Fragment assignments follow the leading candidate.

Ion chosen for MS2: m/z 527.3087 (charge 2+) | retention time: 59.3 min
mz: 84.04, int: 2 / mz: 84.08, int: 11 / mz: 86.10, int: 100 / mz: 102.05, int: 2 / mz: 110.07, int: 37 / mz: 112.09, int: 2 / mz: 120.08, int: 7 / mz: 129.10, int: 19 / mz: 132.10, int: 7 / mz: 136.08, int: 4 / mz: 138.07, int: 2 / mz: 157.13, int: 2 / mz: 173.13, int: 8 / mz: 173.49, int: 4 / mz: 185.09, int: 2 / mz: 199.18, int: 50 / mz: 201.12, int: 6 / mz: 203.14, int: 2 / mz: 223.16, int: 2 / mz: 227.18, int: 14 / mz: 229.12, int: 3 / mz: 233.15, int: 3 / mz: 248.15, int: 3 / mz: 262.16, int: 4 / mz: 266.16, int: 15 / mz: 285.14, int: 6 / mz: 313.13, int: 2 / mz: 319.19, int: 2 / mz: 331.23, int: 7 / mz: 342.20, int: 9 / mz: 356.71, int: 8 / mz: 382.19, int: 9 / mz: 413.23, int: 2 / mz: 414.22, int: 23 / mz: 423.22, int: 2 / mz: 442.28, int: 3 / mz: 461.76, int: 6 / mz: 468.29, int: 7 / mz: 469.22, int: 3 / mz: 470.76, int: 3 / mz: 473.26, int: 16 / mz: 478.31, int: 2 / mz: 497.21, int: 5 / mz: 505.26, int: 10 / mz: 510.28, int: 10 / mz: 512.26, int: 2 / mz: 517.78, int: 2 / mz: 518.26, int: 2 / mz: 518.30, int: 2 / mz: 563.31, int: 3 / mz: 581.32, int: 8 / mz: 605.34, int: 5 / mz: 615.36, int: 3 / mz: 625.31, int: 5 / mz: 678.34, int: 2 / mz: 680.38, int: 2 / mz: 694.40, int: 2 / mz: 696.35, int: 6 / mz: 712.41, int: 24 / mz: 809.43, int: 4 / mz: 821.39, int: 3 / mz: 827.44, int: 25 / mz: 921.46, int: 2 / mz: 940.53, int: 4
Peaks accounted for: 132.10 y1 +I, 203.14 y2 +A, 331.23 y3 +K, 468.29 y4 +H, 615.36 y5 +F, 712.41 y6 +P, 356.71 y6++, 827.44 y7 +D, 414.22 y7++, 940.53 y8 +I, 470.76 y8++, 227.18 b2 +LI, 342.20 b3 +D, 461.76 b8++, 809.43 y7-H2O, 199.18 a2, 518.30 parent-H2O++, 201.12 int. ID-CO, 229.12 int. ID, 266.16 int. HK, 285.14 int. FH, 382.19 int. PFH, 413.23 int. FHK, 497.21 int. DPFH, 510.28 int. PFHK, 581.32 int. PFHKA, 84.08 Imm-K-NH3, 86.10 Imm-L/I, 110.07 Imm-H, 120.08 Imm-F
Candidates:
#1 LIDPFHKAI	very strong, 99%
Formula: C51H80N12O12; Mass error: +0.9 ppm; Bonds covered: 8 of 8; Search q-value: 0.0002; Protein: Large ribosomal subunit protein eL15 (RPL15, P61313); Taxon: Homo sapiens; Neutral mass: 1052.603 Da; Order not shown by the fragments: none

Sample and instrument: Material from Homo sapiens was analysed. Experimental condition: run type: fraction series; strain: SK-N-MC expressing HLA-A*02:01; material: cells; health: Ewing sarcoma; treatment: interferon gamma; dose: 100 IU/mL; time: 24 h; extract: HLA class I peptides (bb7.2 immunoprecipitation); fraction: 3. The peptides were measured without protease digestion. Fragmentation: HCD; instrument: Orbitrap Fusion.